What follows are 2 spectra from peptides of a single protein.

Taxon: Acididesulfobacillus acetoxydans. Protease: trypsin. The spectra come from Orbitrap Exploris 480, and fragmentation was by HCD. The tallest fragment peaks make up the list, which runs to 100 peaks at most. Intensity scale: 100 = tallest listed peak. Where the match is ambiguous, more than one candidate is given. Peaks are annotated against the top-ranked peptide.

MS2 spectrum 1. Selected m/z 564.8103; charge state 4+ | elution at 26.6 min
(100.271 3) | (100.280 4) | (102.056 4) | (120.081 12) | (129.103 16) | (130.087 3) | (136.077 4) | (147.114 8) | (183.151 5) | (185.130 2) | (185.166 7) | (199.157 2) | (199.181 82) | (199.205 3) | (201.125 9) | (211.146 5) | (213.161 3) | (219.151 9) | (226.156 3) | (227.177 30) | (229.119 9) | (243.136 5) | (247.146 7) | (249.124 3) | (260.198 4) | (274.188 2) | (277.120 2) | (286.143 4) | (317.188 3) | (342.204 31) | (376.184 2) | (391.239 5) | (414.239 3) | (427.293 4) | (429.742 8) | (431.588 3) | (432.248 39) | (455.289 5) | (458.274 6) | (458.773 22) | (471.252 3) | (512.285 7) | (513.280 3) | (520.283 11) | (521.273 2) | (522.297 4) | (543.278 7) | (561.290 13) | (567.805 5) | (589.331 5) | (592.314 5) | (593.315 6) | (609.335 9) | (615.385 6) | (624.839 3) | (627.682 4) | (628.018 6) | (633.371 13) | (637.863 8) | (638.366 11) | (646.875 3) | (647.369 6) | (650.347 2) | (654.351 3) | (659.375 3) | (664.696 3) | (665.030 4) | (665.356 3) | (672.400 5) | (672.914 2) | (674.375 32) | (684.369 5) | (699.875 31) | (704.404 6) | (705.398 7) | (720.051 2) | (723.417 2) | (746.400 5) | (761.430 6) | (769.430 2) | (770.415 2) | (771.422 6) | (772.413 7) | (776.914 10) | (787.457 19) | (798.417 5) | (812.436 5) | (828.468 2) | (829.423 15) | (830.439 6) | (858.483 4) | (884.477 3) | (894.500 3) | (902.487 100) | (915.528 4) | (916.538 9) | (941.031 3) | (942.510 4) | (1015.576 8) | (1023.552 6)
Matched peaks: 147.11 is y1+; 260.20 is y2+; 391.24 is y3+; 520.28 is y4+; 633.37 is y5+; 317.19 is y5++; 704.40 is y6+; 761.43 is y7+; 858.48 is y8+; 429.74 is y8++; 771.42 is y14++; 941.03 is y17++; 627.68 is y17+++; 247.15 is b2+; 376.18 is b3+; 812.44 is b7+; 699.88 is b12++; 776.91 is b14++; 129.10 is y1-H2O+; 130.09 is y1-NH3+; 219.15 is a2+; 102.06 is immonium E; 120.08 is immonium F; 628.02 is y17+++ iso1
Candidate: VFEPKNPLRTTDPGALEMLK
ID confidence: very strong, 99%
Likely co-fragmented peptide: LIDILEPTSK/2 at m/z 564.83, with 227.18 is b2+; 342.20 is b3+; 432.25 is y4+; 455.29 is b4+; 561.29 is y5+; 674.38 is y6+; 787.46 is y7+; 902.49 is y8+; 1015.58 is y9+

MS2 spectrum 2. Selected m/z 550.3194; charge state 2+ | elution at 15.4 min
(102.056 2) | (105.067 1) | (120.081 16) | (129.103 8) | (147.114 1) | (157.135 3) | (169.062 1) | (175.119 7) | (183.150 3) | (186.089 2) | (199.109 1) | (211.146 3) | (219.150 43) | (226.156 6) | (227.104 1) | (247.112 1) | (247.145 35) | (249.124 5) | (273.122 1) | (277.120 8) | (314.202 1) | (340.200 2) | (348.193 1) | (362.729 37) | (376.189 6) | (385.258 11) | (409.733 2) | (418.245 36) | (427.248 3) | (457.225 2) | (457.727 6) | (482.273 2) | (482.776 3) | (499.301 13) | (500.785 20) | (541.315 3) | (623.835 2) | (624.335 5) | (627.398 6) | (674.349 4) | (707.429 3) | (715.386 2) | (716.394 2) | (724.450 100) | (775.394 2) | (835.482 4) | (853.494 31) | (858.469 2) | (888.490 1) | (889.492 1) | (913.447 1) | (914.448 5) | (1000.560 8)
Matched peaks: 175.12 is y1+; 385.26 is y3+; 499.30 is y4+; 627.40 is y5+; 314.20 is y5++; 724.45 is y6+; 362.73 is y6++; 853.49 is y7+; 427.25 is y7++; 1000.56 is y8+; 500.79 is y8++; 247.15 is b2+; 376.19 is b3+; 715.39 is b6+; 482.27 is y4-NH3+; 707.43 is y6-NH3+; 835.48 is y7-H2O+; 418.25 is y7-H2O++; 219.15 is a2+; 348.19 is a3+; 541.32 is p-H2O++; 183.15 is internal PL-CO; 199.11 is internal EP-CO; 211.15 is internal PL; 226.16 is internal PK; 227.10 is internal EP; 249.12 is internal FE-CO; 277.12 is internal FE; 340.20 is internal PKN; 102.06 is immonium E; 120.08 is immonium F
Candidate: VFEPKNPLR
ID confidence: very strong, 99%

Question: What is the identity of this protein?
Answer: Carbon monoxide dehydrogenase (DEACI_1305, A0A8S0WZ83).

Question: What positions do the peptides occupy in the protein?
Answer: VFEPKNPLR (19-27), VFEPKNPLRTTDPGALEMLK (19-38).

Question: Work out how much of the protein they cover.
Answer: The sequence coverage is 20 of 672 residues, equal to 3%.